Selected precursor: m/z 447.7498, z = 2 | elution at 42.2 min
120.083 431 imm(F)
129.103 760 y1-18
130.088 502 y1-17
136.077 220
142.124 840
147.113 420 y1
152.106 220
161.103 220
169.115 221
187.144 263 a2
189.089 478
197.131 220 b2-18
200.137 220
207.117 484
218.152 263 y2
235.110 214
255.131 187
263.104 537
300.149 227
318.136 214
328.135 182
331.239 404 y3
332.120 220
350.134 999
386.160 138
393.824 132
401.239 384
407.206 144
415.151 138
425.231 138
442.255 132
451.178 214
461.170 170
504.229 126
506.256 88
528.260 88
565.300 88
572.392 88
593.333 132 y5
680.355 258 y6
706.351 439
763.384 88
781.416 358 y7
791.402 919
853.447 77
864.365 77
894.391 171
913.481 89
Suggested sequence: LTSFDIAK [0.99]
Mods: none | Calculated monoisotopic mass: 893.4858 Da | Precursor mass error: -0.9 ppm | Explained intensity: 29% | Bonds covered: 6 of 7 | Organism: Corynebacterium glutamicum | Neutral mass: 893.485 Da | Stretches of unproven order: F4-D5

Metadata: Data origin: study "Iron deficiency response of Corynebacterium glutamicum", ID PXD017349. Species of origin: Corynebacterium glutamicum ATCC 13032. Recorded for this sample: strain: ATCC 13032; genotype: wild type; material: cells; medium: glucose minimal medium; time: late exponential phase; treatment: regular iron; dose: 36 µM iron. Proteolysis: trypsin. Instrument for these spectra: TripleTOF 6600.